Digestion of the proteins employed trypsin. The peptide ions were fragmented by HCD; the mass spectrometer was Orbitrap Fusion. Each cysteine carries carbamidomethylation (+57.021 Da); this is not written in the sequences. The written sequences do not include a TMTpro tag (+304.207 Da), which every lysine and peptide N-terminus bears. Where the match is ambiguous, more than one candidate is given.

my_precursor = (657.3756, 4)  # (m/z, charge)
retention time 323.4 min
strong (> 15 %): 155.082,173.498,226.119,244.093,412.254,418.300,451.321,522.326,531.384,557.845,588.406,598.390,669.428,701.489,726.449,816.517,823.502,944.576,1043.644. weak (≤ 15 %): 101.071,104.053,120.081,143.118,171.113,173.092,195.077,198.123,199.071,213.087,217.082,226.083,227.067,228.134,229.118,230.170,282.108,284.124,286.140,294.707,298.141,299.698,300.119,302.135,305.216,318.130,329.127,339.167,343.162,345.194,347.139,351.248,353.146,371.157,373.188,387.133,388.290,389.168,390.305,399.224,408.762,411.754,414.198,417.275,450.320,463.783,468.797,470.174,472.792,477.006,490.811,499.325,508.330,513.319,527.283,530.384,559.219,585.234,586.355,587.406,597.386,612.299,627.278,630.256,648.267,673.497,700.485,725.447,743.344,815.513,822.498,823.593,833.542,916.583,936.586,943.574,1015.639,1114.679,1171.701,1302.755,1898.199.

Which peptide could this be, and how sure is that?
IIGLDQVAGMSETALPGAFK
ID confidence: 99%
Competing matches: none

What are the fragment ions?
101.07 (Imm-Q); 104.05 (Imm-M); 120.08 (Imm-F); 143.12 (int IG-CO); 155.08 (int PG); 171.11 (int IG); 173.09 (int TA); 199.07 (int SE-H2O); 217.08 (int SE); 226.12 (int PGA); 228.13 (int QV); 229.12 (int LD); 244.09 (int DQ); 284.12 (int ETA-H2O); 286.14 (int GLD); 299.70 (y2²⁺); 300.12 (int SET-H2O); 302.14 (int ETA); 305.22 (intact tag); 318.13 (int SET); 343.16 (int DQV); 347.14 (int AGMS); 373.19 (int PGAF); 389.17 (int SETA); 390.31 (a1); 399.22 (int IGLD); 412.25 (y5²⁺); 414.20 (int GLDQ); 418.30 (b1); 451.32 (y1); 468.80 (y6²⁺); 531.38 (b2); 588.41 (b3); 598.39 (y2); 669.43 (y3); 673.50 (a4); 701.49 (b4); 726.45 (y4); 816.52 (b5); 823.50 (y5); 916.58 (a6); 936.59 (y6); 944.58 (b6); 1043.64 (b7); 1114.68 (b8); 1171.70 (b9); 1302.76 (b10)

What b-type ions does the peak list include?
b1, b2, b3, b4, b5, b6, b7, b8, b9 and b10.

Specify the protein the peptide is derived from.
Myosin-9 (Myh9, Q8VDD5), residues 618 to 637.

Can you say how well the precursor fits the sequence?
m/z calculated: 657.3747. Resulting error: +1.4 ppm.

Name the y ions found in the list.
y1, y2, y3, y4, y5 and y6.